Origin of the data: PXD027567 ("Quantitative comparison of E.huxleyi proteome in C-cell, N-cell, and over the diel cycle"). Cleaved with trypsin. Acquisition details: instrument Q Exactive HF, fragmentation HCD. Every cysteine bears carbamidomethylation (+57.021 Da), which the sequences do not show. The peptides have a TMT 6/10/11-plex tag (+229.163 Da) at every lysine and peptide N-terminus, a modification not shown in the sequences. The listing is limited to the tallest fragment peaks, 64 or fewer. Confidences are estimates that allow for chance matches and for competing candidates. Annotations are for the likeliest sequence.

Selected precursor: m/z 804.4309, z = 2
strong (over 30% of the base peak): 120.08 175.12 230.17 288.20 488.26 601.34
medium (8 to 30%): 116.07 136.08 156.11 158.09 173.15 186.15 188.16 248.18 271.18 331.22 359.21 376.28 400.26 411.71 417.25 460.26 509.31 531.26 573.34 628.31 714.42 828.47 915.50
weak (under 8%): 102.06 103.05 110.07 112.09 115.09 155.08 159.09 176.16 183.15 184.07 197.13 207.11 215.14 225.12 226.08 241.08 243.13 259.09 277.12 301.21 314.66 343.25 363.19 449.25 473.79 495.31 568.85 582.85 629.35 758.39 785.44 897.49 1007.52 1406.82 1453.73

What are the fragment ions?
175.12 y1, 288.20 y2, 417.25 y3, 1007.52 y8, 359.21 b1, 488.26 b2, 601.34 b3, 714.42 b4, 828.47 b5, 915.50 b6, 158.09 y1-NH3, 271.18 y2-NH3, 897.49 b6-H2O, 331.22 a1, 460.26 a2, 573.34 a3, 215.14 internal EL-CO, 225.12 internal EL-H2O, 241.08 internal EE-H2O, 243.13 internal EL, 259.09 internal EE, 277.12 internal FE, 102.06 imm. E, 112.09 imm. R-NH3, 120.08 imm. F, 230.17 cleaved tag

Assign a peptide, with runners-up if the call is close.
EELINSFEELR 0.99

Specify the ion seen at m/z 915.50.
The ion at m/z 915.50 is b6, corresponding to the first 6 residues (EELINS), charge 1+.

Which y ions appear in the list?
y1, y2, y3 and y8.

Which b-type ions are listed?
b1, b2, b3, b4, b5 and b6.

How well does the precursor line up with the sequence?
The computed m/z is 804.4275; the error is therefore +4.2 ppm.